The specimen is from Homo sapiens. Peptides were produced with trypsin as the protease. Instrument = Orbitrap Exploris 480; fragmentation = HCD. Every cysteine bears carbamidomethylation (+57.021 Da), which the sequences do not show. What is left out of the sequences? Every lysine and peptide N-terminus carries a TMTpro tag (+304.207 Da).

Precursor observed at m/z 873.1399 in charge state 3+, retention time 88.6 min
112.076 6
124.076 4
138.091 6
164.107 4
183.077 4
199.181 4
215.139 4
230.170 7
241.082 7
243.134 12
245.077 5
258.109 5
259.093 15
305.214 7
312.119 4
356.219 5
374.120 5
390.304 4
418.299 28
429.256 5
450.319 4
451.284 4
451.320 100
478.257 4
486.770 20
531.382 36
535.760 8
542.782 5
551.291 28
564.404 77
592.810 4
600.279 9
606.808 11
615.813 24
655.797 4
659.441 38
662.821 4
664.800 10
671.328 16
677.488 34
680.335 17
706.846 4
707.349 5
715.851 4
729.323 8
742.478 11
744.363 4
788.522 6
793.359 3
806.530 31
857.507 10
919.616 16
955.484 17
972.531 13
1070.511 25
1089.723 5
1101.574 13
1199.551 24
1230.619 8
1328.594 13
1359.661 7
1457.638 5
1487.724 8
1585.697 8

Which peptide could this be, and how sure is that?
LLQT(+79.97)DDEEEAGLLELLK - 90%

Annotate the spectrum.
215.139  int. LE-CO
241.082  int. EE-H2O
243.134  int. LE
245.077  int. DE
258.109  int. EAG
259.093  int. EE
305.214  intact tag
356.219  int. LLE
374.120  int. DEE
390.304  a1
418.299  b1
451.320  y1
531.382  b2
564.404  y2
659.441  b3
677.488  y3
742.478  b4-H3PO4
788.522  y4-H2O
806.530  y4
857.507  b5-H3PO4
919.616  y5
955.484  b5
972.531  b6-H3PO4
1070.511  b6
1089.723  y7
1101.574  b7-H3PO4
1199.551  b7
1230.619  b8-H3PO4
1328.594  b8
1359.661  b9-H3PO4
1457.638  b9
1487.724  b11-H3PO4
1585.697  b11

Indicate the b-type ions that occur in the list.
b1, b2, b3, b5, b6, b7, b8, b9 and b11.

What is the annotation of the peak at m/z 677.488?
Ion y3 is the peak at m/z 677.488: the last 3 residues (LLK), charge 1+.

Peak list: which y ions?
y1, y2, y3, y4, y5 and y7.

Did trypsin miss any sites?
None.